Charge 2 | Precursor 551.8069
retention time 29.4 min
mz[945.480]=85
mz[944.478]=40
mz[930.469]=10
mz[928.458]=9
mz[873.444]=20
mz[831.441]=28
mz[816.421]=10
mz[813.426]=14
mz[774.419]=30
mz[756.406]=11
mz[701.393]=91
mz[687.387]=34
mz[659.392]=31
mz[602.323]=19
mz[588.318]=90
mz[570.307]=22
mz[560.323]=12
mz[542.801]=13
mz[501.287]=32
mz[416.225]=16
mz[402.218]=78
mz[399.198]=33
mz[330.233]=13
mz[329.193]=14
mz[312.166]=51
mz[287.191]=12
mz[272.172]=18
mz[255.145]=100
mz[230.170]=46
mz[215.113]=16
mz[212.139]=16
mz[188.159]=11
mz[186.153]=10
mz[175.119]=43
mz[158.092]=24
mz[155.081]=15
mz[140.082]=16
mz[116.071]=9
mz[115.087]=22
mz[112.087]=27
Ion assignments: y1 = 175.119 | y2 = 272.172 | y3 = 329.193 | y4 = 416.225 | y6 = 602.323 | y7 = 701.393 | y8 = 816.421 | b1 = 287.191 | b2 = 402.218 | b3 = 501.287 | b4 = 588.318 | b5 = 687.387 | b6 = 774.419 | b7 = 831.441 | y1-NH3 = 158.092 | y2-NH3 = 255.145 | y3-NH3 = 312.166 | y4-NH3 = 399.198 | b4-H2O = 570.307 | b6-H2O = 756.406 | b7-H2O = 813.426 | a4 = 560.323 | a5 = 659.392 | parent-H2O 2+ = 542.801 | GP internal = 155.081 | imm. R-NH3 = 112.087 | tag ion = 230.170
Interpretation: [TMT6plex]-GDVSVSGPR, probability 0.99
Mods: a TMT 6/10/11-plex tag on the N-terminus
Chemical formula: C43[13C]4H80N13[15N]O16
Share of listed intensity explained: 77%
Bond coverage: 8 of 8
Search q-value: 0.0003
Residues the ladder does not order: none

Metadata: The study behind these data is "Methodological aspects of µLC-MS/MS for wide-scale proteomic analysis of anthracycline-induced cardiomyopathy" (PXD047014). This one is from Oryctolagus cuniculus. Sample details: strain: New Zealand White; material: left ventricular myocardium; tmt channels: daunorubicin-treated and saline control, 3 animals each. Digested with trypsin. Instrument: Q Exactive, HCD.